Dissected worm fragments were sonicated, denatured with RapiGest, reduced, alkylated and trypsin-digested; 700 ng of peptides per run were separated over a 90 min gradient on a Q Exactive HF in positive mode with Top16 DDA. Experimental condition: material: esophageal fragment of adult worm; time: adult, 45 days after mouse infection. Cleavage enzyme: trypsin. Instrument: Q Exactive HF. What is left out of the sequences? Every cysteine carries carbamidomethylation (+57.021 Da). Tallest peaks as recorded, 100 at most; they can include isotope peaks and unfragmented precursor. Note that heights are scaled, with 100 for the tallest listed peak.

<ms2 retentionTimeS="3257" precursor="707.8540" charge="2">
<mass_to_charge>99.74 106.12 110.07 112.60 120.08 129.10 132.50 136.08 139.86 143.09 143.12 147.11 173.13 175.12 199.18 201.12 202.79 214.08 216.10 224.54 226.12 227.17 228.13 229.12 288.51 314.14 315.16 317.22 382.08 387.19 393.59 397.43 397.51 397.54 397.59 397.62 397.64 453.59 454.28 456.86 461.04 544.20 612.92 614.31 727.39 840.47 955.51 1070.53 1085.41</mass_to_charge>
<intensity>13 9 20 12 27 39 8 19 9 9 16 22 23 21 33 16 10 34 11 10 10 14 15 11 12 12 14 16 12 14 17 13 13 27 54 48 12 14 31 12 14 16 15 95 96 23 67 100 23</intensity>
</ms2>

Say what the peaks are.
110.07 (imm. H) | 129.10 (y1-18) | 147.11 (y1) | 173.13 (int(SL-28)) | 199.18 (int(LI-28)) | 201.12 (int(SL)) | 214.08 (b3-18) | 227.17 (int(LI)) | 229.12 (int(LD)) | 317.22 (y3) | 454.28 (y4) | 614.31 (y5) | 727.39 (y6) | 840.47 (y7) | 955.51 (y8) | 1070.53 (y9)

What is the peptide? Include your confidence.
GSSLDDLICHGLK [near certain]